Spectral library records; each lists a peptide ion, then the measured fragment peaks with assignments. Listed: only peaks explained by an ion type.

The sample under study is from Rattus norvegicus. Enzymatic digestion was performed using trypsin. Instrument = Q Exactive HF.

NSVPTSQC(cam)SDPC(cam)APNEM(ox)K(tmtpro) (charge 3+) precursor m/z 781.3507
174.087  7 = a_2+; 184.072  9 = b_2-H2O+; 184.108  4 = internal PN-CO; 199.108  5 = internal PT; 202.082  15 = b_2+; 212.103  18 = internal PN;
216.098  4 = internal SQ; 230.096  8 = internal PC(cam)-CO; 258.091  14 = internal PC(cam); 283.141  23 = b_3-H2O+; 284.124  5 = b_3-NH3+; 301.151  21 = b_3+;
305.214  5 = cleaved tag; 329.128  9 = internal PC(cam)A; 341.146  9 = internal PNE; 363.097  5 = internal C(cam)SD; 376.129  3 = internal SQC(cam); 414.198  12 = internal PTSQ;
451.320  35 = y_1+; 460.745  5 = y_5-H2O++; 534.357  17 = y_2-CH4SO+; 574.229  7 = internal PTSQC(cam); 598.356  18 = y_2+; 661.261  3 = internal PTSQC(cam)S;
663.400  11 = y_3-CH4SO+; 709.387  7 = y_3-H2O+; 727.398  18 = y_3+; 777.443  11 = y_4-CH4SO+; 824.414  4 = y_4-NH3+; 841.441  15 = y_4+;
874.495  55 = y_5-CH4SO+; 921.467  18 = y_5-NH3+; 938.494  100 = y_5+; 945.531  7 = y_6-CH4SO+; 1009.532  18 = y_6+; 1076.427  7 = b_10+;
1202.616  16 = y_8-CH4SO+; 1266.614  19 = y_8+
Confidence in the match: firm

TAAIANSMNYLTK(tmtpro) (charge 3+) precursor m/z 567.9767
136.076  62 = Imm-Y; 145.097  30 = a_2+; 155.082  5 = b_2-H2O+; 157.134  8 = internal AI-CO; 173.092  31 = b_2+; 185.129  5 = internal AI;
186.087  3 = internal AN; 202.082  3 = internal NS; 244.129  25 = b_3+; 250.119  5 = internal NY-CO; 255.110  3 = internal ANS-H2O; 273.120  5 = internal ANS;
278.114  3 = internal NY; 305.215  8 = cleaved tag; 329.219  4 = a_4+; 333.123  4 = internal NSM; 357.214  5 = b_4+; 428.250  3 = b_5+;
451.320  52 = y_1+; 534.358  5 = y_2-H2O+; 552.368  100 = y_2+; 629.326  10 = b_7+; 647.442  10 = y_3-H2O+; 665.453  25 = y_3+;
810.505  6 = y_4-H2O+; 828.516  8 = y_4+; 857.384  3 = b_9-NH3+; 874.409  4 = b_9+; 924.547  4 = y_5-H2O+; 1037.474  3 = b_10+
Confidence in the match: firm

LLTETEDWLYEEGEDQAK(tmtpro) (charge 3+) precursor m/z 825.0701
136.076  36 = Imm-Y; 159.092  9 = Imm-W; 199.181  14 = a_2+; 227.176  9 = b_2+; 305.215  14 = cleaved tag; 451.320  100 = y_1+;
522.358  81 = y_2+; 632.405  8 = y_3-H2O+; 633.390  23 = y_3-NH3+; 650.417  20 = y_3+; 748.418  7 = y_4-NH3+; 765.444  27 = y_4+;
802.384  10 = b_7+; 951.508  16 = y_6+; 970.453  13 = b_8-H2O+; 1080.553  7 = y_7+; 1101.548  8 = b_9+
Confidence in the match: firm

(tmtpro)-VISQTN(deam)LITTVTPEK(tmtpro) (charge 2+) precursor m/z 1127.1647
305.215  14 = cleaved tag; 376.288  12 = a_1+; 404.283  43 = b_1+; 451.320  28 = y_1+; 517.367  29 = b_2+; 580.363  3 = y_2+;
604.400  11 = b_3+; 677.416  100 = y_3+; 704.463  3 = a_4+; 714.447  5 = b_4-H2O+; 732.458  16 = b_4+; 778.463  50 = y_4+;
833.506  10 = b_5+; 877.532  11 = y_5+; 948.533  45 = b_6+; 978.579  16 = y_6+; 1033.623  5 = a_7+; 1061.617  44 = b_7+;
1079.628  33 = y_7+; 1146.708  6 = a_8+; 1174.701  43 = b_8+; 1192.712  9 = y_8+; 1257.739  5 = b_9-H2O+; 1275.749  15 = b_9+;
1305.795  8 = y_9+; 1358.786  10 = b_10-H2O+; 1376.799  6 = b_10+; 1420.822  4 = y_10+; 1457.855  11 = b_11-H2O+; 1475.863  7 = b_11+;
1521.872  5 = y_11+; 1558.905  4 = b_12-H2O+; 1576.917  15 = b_12+; 1736.961  5 = y_13+; 1850.039  4 = y_14+
Confidence in the match: firm